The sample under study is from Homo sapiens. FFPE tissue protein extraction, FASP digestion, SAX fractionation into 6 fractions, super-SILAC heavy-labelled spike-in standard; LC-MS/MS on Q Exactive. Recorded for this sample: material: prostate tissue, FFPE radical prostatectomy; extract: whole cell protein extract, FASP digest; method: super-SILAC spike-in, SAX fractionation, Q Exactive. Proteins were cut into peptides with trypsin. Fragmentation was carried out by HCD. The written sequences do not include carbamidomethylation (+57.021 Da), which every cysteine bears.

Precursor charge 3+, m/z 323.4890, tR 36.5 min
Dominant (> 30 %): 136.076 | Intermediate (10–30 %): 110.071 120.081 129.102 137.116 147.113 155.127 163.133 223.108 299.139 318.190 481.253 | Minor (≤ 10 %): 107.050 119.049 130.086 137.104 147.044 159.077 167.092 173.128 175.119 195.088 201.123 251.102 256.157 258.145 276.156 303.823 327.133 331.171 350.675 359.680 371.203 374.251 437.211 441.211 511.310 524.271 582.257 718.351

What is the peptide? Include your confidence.
* SYGHTFEK | 0.99

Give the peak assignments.
136.076 [immonium Y], 223.108 [a2], 129.102 [y1-H2O], 120.081 [immonium F], 110.071 [immonium H], 147.113 [y1], 195.088 [int GH], 130.086 [y1-NH3], 359.680 [y6^2], 524.271 [y4], 350.675 [y6-H2O^2], 258.145 [y2-H2O], 331.171 [y5^2], 251.102 [b2], 167.092 [int GH-CO], 441.211 [y7^2], 718.351 [y6], 276.156 [y2]

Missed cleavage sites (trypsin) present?
Zero missed sites.

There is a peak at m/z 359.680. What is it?
m/z 359.680 is y6^2: the last 6 residues (GHTFEK), charge 2+.